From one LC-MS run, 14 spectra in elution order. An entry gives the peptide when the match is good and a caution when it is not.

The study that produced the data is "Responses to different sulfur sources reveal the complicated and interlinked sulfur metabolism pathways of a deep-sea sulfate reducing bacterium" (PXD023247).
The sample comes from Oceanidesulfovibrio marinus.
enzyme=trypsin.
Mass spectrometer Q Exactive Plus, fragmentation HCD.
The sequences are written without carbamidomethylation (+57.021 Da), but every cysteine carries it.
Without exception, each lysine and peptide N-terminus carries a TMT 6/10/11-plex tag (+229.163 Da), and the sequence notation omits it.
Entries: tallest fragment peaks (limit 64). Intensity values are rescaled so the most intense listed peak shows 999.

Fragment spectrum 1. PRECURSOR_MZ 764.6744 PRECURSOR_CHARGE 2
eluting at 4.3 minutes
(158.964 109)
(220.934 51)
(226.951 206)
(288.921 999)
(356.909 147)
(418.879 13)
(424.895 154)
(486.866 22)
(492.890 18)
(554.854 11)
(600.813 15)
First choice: not identified

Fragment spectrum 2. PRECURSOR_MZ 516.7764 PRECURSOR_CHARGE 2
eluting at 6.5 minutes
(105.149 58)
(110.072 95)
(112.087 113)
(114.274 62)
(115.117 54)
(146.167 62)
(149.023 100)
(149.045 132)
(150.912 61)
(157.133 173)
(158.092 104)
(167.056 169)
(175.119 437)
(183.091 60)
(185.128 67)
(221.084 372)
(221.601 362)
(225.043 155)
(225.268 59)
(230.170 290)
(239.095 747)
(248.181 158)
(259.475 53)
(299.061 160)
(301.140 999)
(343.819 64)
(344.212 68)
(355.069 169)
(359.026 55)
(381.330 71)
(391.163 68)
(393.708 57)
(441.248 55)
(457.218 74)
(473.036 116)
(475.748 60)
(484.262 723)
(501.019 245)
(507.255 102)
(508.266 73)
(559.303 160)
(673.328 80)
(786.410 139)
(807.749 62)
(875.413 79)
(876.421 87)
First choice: no peptide assigned

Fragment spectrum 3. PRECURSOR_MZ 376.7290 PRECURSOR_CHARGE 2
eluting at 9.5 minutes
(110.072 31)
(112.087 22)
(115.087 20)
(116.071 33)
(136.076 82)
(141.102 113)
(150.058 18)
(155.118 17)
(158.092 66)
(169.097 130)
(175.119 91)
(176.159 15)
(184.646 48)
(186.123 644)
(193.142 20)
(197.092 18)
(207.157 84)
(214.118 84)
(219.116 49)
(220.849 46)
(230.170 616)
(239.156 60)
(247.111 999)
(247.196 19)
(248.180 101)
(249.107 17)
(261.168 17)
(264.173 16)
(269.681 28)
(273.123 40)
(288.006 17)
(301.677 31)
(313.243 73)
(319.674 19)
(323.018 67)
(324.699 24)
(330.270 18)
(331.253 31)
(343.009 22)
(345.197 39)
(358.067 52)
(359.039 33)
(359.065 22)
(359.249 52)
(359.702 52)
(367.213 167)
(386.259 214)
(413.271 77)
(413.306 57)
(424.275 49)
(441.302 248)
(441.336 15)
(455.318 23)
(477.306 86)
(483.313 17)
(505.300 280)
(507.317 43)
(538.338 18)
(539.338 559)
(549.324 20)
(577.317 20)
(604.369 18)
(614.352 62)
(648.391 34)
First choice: no reliable match

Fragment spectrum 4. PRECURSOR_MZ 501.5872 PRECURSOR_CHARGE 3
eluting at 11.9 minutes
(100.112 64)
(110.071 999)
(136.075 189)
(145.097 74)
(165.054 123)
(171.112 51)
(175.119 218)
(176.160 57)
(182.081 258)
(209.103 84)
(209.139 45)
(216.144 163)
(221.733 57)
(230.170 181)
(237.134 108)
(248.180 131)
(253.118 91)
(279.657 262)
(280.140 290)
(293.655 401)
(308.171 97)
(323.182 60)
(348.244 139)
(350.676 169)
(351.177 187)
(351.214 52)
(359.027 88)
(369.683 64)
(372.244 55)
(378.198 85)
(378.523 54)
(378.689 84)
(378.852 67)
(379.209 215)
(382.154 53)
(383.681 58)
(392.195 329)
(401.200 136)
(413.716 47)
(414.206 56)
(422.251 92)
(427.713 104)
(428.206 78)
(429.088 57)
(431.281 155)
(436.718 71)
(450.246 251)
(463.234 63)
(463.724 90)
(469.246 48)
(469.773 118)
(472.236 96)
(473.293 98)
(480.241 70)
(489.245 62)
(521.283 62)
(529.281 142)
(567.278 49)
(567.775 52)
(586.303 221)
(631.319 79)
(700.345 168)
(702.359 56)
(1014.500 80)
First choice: not identified

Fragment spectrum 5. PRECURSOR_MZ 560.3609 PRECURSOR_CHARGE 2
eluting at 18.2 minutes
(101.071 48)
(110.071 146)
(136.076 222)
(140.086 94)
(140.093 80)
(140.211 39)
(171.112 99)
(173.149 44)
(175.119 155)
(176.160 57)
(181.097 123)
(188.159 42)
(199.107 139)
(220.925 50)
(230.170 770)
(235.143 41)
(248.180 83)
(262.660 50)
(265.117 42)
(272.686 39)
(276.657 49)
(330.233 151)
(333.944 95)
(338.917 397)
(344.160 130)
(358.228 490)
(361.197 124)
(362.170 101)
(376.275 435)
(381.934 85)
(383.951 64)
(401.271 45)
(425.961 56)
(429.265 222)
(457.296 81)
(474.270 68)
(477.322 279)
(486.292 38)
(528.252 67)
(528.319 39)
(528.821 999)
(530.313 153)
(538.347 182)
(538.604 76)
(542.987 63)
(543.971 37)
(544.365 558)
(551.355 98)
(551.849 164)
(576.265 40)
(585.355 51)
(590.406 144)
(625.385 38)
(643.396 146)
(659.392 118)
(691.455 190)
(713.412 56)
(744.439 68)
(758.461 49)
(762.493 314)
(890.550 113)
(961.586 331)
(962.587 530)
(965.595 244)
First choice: no reliable match

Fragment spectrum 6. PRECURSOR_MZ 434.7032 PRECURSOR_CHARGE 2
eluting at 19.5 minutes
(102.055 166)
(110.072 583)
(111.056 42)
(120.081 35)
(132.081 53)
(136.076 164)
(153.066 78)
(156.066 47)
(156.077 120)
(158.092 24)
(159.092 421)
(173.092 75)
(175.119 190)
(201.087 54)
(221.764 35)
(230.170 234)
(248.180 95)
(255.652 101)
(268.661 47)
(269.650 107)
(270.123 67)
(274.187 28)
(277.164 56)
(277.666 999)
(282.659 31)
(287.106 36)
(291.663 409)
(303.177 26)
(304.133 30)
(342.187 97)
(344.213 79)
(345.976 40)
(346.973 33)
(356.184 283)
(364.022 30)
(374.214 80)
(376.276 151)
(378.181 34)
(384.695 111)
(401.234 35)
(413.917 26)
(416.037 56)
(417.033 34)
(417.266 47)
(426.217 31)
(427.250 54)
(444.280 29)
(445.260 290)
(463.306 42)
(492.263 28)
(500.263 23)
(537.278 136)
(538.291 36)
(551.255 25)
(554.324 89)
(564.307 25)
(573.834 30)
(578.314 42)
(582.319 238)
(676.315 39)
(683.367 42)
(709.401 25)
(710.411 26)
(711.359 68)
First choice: no confident match

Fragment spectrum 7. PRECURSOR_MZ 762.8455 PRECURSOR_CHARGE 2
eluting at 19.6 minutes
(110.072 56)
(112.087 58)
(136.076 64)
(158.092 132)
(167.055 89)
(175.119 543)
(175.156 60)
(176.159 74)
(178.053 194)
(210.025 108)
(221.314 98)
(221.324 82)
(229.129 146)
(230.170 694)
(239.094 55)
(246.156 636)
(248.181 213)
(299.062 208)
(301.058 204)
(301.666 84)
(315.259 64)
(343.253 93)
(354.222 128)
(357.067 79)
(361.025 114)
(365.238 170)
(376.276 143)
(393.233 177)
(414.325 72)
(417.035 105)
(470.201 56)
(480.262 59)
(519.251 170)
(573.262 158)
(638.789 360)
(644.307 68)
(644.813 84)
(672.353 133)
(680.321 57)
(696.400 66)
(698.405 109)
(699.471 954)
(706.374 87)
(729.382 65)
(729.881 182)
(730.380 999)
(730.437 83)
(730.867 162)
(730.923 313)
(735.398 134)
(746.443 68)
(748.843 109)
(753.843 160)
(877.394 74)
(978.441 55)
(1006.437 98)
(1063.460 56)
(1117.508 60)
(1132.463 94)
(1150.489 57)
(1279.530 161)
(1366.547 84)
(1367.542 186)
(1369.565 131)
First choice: unidentified

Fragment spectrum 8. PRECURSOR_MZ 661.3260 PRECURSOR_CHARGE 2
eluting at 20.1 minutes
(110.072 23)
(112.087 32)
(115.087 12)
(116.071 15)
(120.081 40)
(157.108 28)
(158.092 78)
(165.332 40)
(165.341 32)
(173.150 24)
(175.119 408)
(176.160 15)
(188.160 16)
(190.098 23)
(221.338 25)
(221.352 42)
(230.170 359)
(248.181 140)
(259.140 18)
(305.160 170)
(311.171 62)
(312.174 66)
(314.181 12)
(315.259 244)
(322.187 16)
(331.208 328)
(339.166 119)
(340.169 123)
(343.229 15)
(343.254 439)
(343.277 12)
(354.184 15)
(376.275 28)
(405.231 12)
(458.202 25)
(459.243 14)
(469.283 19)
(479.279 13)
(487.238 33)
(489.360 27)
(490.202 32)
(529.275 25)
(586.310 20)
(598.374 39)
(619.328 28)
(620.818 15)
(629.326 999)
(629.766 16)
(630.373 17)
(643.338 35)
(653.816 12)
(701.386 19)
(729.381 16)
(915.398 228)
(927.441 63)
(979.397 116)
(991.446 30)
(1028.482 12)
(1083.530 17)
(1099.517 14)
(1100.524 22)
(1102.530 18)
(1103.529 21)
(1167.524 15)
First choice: IPCEM(ox)DGVR
Estimated probability: 0.40
Not ruled out: none close
Ion assignments: y1 at 175.119, y3 at 331.208, y8 at 979.397, y8++ at 490.202, b1 at 343.254, b4 at 729.381, b6 at 991.446, y1-H2O at 157.108, y1-NH3 at 158.092, y3-NH3 at 314.181, y5-CH4SO at 529.275, y8-CH4SO at 915.398, y8-CH4SO++ at 458.202, b6-CH4SO at 927.441, b8-CH4SO at 1083.530, a1 at 315.259, a4 at 701.386, p-CH4SO++ at 629.326, imm R-NH3 at 112.087, cleaved tag at 230.170

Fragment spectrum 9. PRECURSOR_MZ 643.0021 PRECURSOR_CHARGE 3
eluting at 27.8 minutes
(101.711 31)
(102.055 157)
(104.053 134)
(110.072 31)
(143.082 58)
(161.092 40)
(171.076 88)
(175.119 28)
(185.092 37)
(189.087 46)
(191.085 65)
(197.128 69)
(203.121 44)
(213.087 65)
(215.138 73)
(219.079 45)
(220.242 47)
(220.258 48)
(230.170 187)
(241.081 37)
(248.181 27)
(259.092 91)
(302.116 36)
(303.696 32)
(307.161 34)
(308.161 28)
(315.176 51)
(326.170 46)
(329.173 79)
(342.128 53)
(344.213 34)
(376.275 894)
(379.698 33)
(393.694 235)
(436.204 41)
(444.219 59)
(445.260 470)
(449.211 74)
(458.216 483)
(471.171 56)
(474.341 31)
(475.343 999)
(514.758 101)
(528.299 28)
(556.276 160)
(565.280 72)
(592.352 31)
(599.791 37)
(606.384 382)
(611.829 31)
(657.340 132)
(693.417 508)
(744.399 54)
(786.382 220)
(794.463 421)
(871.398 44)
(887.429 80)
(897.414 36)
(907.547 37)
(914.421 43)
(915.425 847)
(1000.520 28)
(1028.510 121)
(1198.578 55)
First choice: unknown

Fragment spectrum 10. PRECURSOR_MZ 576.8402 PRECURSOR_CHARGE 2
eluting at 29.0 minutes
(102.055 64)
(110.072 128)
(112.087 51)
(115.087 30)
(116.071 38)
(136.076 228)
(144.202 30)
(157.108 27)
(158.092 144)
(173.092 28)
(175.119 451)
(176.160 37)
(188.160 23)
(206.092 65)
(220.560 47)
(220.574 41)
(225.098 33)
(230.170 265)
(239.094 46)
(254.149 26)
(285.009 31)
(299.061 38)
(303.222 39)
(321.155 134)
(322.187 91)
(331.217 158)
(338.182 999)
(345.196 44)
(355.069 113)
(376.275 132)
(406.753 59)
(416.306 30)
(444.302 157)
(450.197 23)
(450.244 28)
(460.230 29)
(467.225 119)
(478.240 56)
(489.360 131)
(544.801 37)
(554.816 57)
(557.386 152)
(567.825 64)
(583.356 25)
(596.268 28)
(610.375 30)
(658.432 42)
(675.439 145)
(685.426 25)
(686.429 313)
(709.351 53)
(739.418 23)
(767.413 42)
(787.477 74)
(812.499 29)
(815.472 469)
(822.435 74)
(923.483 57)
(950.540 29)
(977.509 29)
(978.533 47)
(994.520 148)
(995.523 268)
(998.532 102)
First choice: unknown

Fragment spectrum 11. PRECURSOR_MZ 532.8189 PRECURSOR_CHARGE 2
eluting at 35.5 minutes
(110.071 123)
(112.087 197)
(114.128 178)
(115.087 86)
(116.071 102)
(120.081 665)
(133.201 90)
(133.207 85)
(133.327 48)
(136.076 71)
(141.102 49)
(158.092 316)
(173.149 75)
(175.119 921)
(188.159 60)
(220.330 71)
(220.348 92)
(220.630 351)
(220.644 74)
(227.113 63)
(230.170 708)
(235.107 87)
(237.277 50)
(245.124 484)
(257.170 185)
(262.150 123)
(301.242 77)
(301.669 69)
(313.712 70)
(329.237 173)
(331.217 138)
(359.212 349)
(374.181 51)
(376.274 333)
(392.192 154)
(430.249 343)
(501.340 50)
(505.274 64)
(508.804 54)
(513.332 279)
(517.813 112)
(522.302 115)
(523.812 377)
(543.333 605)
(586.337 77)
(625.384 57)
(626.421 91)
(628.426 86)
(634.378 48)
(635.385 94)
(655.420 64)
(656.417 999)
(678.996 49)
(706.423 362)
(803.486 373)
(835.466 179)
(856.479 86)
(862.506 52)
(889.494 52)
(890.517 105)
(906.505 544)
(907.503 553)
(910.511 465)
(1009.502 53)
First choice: EALLFSR
Estimated probability: 0.85
Not ruled out: none close
Ion assignments: y1 at 175.119, y2 at 262.150, y4 at 522.302, y5 at 635.385, y6 at 706.423, b1 at 359.212, b2 at 430.249, b3 at 543.333, b4 at 656.417, b5 at 803.486, b6 at 890.517, y1-NH3 at 158.092, y2-NH3 at 245.124, y3-NH3 at 392.192, y4-NH3 at 505.274, a1 at 331.217, a4 at 628.426, p-H2O++ at 523.812, FS internal at 235.107, imm R-NH3 at 112.087, imm F at 120.081, cleaved tag at 230.170

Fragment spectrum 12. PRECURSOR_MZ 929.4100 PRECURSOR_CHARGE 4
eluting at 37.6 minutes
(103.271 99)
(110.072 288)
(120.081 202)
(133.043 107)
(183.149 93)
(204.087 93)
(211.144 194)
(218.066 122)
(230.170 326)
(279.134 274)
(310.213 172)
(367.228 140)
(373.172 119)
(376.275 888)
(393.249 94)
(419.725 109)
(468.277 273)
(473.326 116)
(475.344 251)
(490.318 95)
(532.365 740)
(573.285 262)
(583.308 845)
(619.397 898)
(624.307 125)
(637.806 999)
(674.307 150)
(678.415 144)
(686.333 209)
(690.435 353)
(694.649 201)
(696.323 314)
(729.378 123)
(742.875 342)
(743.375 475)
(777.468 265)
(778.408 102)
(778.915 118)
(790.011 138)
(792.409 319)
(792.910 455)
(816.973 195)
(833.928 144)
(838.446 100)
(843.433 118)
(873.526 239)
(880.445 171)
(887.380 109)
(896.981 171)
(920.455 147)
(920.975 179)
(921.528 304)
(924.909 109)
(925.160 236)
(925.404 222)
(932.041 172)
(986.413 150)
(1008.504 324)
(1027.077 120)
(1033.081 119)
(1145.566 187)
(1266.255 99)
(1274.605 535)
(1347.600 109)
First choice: unidentified

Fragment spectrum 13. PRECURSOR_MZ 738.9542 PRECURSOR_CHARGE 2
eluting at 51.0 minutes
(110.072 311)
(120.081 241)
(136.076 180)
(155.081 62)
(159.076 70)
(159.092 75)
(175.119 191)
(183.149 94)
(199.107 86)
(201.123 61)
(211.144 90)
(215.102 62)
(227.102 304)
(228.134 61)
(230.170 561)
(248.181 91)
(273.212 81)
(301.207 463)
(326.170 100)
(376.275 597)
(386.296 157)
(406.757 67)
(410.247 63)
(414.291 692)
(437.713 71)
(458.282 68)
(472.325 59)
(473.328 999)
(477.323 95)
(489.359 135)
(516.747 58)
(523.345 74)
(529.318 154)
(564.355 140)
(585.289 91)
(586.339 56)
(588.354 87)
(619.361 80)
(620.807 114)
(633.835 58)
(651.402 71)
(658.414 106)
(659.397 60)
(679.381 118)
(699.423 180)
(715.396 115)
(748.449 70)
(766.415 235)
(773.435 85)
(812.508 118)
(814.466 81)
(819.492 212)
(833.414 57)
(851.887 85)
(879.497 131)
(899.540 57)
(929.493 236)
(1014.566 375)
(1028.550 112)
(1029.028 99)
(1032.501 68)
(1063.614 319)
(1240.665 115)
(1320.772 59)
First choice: unknown

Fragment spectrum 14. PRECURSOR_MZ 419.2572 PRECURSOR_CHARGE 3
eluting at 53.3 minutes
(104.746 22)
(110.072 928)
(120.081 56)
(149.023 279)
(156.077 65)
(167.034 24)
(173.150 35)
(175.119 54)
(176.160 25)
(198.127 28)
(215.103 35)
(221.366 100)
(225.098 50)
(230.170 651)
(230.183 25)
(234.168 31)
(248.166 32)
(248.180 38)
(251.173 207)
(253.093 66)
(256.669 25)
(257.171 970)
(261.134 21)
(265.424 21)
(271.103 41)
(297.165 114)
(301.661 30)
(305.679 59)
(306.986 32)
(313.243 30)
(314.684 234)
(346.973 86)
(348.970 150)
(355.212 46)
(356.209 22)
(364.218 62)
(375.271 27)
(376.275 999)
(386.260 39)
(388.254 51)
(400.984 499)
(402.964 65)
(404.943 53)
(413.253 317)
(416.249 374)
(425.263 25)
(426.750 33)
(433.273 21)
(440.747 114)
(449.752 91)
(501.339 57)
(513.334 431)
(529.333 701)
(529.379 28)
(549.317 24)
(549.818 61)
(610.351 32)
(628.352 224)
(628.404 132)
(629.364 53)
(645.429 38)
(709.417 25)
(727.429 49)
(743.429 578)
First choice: no peptide assigned